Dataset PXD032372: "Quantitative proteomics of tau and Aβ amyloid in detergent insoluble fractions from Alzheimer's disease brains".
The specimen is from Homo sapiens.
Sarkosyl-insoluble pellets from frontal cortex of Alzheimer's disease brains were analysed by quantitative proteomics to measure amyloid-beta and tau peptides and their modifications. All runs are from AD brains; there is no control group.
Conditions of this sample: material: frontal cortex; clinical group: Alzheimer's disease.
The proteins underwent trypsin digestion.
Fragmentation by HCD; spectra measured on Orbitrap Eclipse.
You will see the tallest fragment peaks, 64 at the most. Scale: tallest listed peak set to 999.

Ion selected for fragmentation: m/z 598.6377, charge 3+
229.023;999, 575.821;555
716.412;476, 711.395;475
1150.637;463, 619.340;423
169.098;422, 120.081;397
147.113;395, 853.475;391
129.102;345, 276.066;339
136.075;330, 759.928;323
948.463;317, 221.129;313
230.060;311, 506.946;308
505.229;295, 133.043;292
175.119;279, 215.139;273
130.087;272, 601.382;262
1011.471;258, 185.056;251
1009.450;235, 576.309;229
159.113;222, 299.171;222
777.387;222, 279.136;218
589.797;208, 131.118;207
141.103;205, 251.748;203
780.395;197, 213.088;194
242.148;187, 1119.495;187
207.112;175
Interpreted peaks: 133.043 a1; 175.119 y1; 276.066 b2; 575.821 y11(2+); 619.340 y12(2+); 711.395 y14(2+); 716.412 y7; 759.928 y15(2+); 853.475 y8; 1150.637 y11
Proposed peptide: C[+57.0215]DPAISPSLHAAAQISR 90%
Precursor error: +1.3 ppm; Matched intensity: 31%; Cleavages seen: 7 of 16; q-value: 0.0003; Protein match: Signal-induced proliferation-associated 1-like protein 2 (SIPA1L2, Q9P2F8); Position in protein: 236-252; Species: Homo sapiens; Stretches of unproven order: C1-D2, A4-I5, P7-L9, A11-S16